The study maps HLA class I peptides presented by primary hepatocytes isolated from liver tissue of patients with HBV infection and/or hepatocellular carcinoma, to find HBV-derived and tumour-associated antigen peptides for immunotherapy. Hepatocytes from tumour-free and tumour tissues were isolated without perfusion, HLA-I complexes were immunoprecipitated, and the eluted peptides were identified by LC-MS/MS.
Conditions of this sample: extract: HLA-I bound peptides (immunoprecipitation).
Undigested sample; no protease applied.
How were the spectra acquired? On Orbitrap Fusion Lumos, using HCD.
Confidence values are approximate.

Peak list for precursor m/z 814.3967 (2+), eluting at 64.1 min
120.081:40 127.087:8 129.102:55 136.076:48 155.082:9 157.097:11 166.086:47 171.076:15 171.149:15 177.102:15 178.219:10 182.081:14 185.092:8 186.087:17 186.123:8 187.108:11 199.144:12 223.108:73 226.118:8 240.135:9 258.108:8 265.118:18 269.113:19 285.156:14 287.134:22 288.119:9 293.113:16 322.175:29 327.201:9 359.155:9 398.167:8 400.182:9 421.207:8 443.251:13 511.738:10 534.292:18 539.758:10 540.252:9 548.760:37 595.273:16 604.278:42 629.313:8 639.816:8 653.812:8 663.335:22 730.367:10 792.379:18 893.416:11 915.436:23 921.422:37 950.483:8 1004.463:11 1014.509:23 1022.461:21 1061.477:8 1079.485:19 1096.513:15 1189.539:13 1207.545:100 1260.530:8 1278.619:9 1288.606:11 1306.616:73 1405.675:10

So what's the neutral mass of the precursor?
With 1.00728 as the proton mass, (m/z − 1.00728) × 2 = 1626.779 Da.

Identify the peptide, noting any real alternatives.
{"YEKLEEETGQVVGF": "confident"}

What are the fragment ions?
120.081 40 F immonium
127.087 8 ?
129.102 55 internal VG-CO
136.076 48 Y immonium
155.082 9 ?
157.097 11 internal VG
166.086 47 y1
171.076 15 ?
171.149 15 internal VV-CO
177.102 15 ?
178.219 10 ?
182.081 14 ?
185.092 8 ?
186.087 17 internal GQ
186.123 8 ?
187.108 11 ?
199.144 12 internal VV
223.108 73 y2
226.118 8 ?
240.135 9 ?
258.108 8 ?
265.118 18 a2
269.113 19 ?
285.156 14 internal GQV
287.134 22 internal TGQ
288.119 9 internal ETG
293.113 16 b2
322.175 29 y3
327.201 9 internal QVV
359.155 9 ?
398.167 8 ?
400.182 9 ?
421.207 8 b3
443.251 13 ?
511.738 10 b8^2
534.292 18 b4
539.758 10 ?
540.252 9 b9^2
548.760 37 ?
595.273 16 b10-H2O^2
604.278 42 b10^2
629.313 8 ?
639.816 8 ?
653.812 8 b11^2
663.335 22 b5
730.367 10 ?
792.379 18 b6
893.416 11 ?
915.436 23 ?
921.422 37 b7
950.483 8 ?
1004.463 11 b8-H2O
1014.509 23 ?
1022.461 21 b8
1061.477 8 b9-H2O
1079.485 19 b9
1096.513 15 ?
1189.539 13 b10-H2O
1207.545 100 b10
1260.530 8 ?
1278.619 9 a11
1288.606 11 b11-H2O
1306.616 73 b11
1405.675 10 b12